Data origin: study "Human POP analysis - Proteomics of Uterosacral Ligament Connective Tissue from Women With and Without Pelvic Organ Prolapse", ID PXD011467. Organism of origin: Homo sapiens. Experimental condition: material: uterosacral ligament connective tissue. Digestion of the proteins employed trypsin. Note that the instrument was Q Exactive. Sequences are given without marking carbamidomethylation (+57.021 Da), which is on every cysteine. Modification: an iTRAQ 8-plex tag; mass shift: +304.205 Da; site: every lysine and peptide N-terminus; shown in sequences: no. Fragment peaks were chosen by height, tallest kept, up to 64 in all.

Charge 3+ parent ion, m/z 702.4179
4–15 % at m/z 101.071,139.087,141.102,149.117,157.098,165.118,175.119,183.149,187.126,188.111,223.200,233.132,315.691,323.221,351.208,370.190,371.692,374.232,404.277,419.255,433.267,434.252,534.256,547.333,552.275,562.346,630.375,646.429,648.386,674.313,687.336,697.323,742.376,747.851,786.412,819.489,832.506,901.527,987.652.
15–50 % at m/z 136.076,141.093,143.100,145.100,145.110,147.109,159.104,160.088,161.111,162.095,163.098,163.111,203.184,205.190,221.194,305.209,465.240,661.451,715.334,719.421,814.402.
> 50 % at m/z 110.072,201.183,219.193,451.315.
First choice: CSYVPTKPIK
Assignment confidence: almost certain
Modified residues: only the fixed ones; Formula: C75[13C]21H161N22[15N]3O24S; Precursor error: -7.8 ppm; Share of listed intensity explained: 25%; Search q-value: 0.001; Protein: Filamin-C (FLNC, Q14315); Protein positions: 728-737; Measured neutral mass: 2104.232 Da
Fragment annotation: {"y1+": 451.32, "y3+": 661.45, "y6++": 646.43, "b1+": 465.24, "b2+": 552.28, "b3+": 715.33, "b4+": 814.40, "b2-H2O+": 534.26, "b3-H2O+": 697.32, "a3+": 687.34, "a4+": 786.41, "immonium Y": 136.08, "intact tag": 305.21}